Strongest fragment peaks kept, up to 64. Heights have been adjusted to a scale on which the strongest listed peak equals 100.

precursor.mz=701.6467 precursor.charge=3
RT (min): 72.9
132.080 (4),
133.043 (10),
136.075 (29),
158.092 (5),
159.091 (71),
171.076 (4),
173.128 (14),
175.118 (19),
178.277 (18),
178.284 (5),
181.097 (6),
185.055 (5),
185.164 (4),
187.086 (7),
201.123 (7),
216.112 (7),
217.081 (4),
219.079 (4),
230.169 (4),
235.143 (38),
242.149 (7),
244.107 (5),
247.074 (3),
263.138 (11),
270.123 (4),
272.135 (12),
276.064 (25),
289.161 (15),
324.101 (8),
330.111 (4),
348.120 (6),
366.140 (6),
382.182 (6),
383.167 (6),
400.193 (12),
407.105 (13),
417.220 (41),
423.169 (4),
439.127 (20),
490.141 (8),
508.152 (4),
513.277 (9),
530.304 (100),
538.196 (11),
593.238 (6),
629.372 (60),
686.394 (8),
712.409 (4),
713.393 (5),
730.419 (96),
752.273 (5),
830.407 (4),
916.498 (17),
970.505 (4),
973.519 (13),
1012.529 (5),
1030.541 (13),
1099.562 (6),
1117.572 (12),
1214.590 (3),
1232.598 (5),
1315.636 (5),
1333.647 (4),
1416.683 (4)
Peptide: VYC(+57.02)DMTTDSGGWTVIQNR (confident)
Formula: C88H135N25O31S2
Theoretical neutral mass: 2101.9197 Da
Intensity explained: 88%
Cleavages seen: 15 of 17
Measured neutral mass: 2101.918 Da
Stretches of unproven order: V1-Y2, M5-T6
Ion assignments: 133.043 imm C(cam); 136.075 imm Y; 158.092 y1-NH3; 159.091 imm W; 173.128 TV-CO internal; 175.118 y1; 201.123 TV internal; 216.112 GW-CO internal; 217.081 TD internal; 219.079 DM-CO internal; 235.143 a2; 242.149 IQ internal; 244.107 GW internal; 247.074 DM internal; 263.138 b2; 272.135 y2-NH3; 276.064 C(+57.02)D internal; 289.161 y2; 324.101 YC(+57.02) internal; 330.111 DMT-H2O internal; 348.120 DMT internal; 400.193 y3-NH3; 407.105 C(+57.02)DM internal; 417.220 y3; 423.169 b3; 439.127 YC(+57.02)D internal; 508.152 C(+57.02)DMT internal; 513.277 y4-NH3; 530.304 y4; 538.196 b4; 629.372 y5; 712.409 y6-H2O; 713.393 y6-NH3; 730.419 y6; 752.273 b6-H2O; 916.498 y7; 973.519 y8; 1012.529 y9-H2O; 1030.541 y9; 1099.562 y10-H2O; 1117.572 y10; 1214.590 y11-H2O; 1232.598 y11; 1315.636 y12-H2O; 1333.647 y12; 1416.683 y13-H2O

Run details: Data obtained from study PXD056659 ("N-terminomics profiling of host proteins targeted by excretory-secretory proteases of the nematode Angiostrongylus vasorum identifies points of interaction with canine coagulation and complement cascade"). The study's record names Canis lupus familiaris and Angiostrongylus vasorum. Experimental condition: material: serum; health: healthy; tmt channels: Angiostrongylus vasorum ESP-treated and PBS control, 5 dogs each; extract: post-polymer N-terminal peptides (TAILS). Protease used: trypsin. How were the spectra acquired? On Orbitrap Fusion Lumos, using HCD.